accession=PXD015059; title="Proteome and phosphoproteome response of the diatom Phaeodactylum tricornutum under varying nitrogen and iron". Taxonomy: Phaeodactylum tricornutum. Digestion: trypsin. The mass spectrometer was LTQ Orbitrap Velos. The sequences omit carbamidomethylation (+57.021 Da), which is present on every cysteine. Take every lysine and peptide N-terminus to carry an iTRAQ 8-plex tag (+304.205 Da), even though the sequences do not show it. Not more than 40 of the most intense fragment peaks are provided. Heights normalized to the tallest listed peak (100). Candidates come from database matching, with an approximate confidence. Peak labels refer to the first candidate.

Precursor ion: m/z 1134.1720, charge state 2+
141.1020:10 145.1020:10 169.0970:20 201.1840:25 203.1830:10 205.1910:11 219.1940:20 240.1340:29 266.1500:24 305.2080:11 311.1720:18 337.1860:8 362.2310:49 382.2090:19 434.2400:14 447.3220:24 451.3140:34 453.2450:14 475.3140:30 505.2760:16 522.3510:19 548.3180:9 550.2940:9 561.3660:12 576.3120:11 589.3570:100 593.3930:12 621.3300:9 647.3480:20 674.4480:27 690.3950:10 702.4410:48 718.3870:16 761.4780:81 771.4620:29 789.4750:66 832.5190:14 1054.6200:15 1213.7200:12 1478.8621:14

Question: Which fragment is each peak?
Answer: 451.3140 -> y1 +K; 522.3510 -> y2 +A; 593.3930 -> y3 +A; 761.4780 -> y5 +PA; 832.5190 -> y6 +A; 1213.7200 -> y11; 1478.8621 -> y14 +PPA; 362.2310 -> b1 +G; 475.3140 -> b2 +L; 589.3570 -> b3 +N; 702.4410 -> b4 +L; 789.4750 -> b5 +S; 1054.6200 -> b8 +PPA; 771.4620 -> b5-H2O; 447.3220 -> a2; 561.3660 -> a3; 674.4480 -> a4; 141.1020 -> PA-CO internal; 169.0970 -> PA internal; 240.1340 -> APA internal; 266.1500 -> PPA internal; 311.1720 -> APAA internal; 337.1860 -> PAPA internal; 382.2090 -> PAAAA internal; 434.2400 -> PPAPA internal; 453.2450 -> PAAAAA internal; 505.2760 -> PPAPAA internal

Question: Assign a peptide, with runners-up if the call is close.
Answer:
* GLNLSPPAPAAAAAPAAAK | high, 99%

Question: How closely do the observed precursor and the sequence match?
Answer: The error is +1.6 ppm, given a calculated m/z of 1134.1702.

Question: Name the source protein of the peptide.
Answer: Translation elongation factor EF1B beta/delta subunit guanine nucleotide exchange domain-containing protein (PTTT1_LOCUS23195, A0A8J9X2J4), residues 104 to 122.